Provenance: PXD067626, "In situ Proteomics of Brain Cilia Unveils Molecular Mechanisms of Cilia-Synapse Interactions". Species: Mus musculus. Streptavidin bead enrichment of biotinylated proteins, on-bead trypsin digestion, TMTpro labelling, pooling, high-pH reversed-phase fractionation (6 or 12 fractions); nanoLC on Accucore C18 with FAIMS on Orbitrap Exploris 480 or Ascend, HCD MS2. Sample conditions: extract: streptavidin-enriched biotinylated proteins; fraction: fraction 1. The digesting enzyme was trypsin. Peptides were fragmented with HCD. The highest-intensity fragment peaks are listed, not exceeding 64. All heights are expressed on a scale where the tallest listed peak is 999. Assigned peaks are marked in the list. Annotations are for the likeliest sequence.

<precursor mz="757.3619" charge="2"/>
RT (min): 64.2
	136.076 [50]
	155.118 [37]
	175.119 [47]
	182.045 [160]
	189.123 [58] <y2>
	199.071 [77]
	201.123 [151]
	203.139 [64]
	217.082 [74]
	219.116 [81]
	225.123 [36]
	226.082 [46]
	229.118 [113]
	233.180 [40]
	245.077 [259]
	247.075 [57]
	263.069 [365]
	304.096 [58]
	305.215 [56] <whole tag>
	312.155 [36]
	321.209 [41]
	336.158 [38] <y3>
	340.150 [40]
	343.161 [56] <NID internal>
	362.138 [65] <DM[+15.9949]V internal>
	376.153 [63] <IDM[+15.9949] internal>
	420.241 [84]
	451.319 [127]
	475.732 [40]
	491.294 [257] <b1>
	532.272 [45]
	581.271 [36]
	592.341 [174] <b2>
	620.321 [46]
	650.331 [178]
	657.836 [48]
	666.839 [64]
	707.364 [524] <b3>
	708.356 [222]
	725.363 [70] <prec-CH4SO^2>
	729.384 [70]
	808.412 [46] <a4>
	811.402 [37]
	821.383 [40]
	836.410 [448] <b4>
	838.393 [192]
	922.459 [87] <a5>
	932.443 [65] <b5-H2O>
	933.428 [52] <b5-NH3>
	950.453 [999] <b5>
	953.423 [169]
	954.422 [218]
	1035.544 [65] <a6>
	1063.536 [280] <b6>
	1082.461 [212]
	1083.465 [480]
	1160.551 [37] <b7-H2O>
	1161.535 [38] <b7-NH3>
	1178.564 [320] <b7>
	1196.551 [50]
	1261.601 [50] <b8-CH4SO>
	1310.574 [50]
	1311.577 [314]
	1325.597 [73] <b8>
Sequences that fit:
#1 [+304.2071]-WTDENIDM[+15.9949]VA | secure, 99%
Modifications: a TMTpro tag on the N-terminus and oxidation on M8
Chemical formula: C59[13C]7H101N13[15N]2O23S
Precursor mass error: +0.1 ppm
Share of listed intensity explained: 46%
Protein match: Cytoplasmic dynein 1 heavy chain 1 (Dync1h1, Q9JHU4)
Organism: Mus musculus
Residues whose order the peaks leave open: V9-A10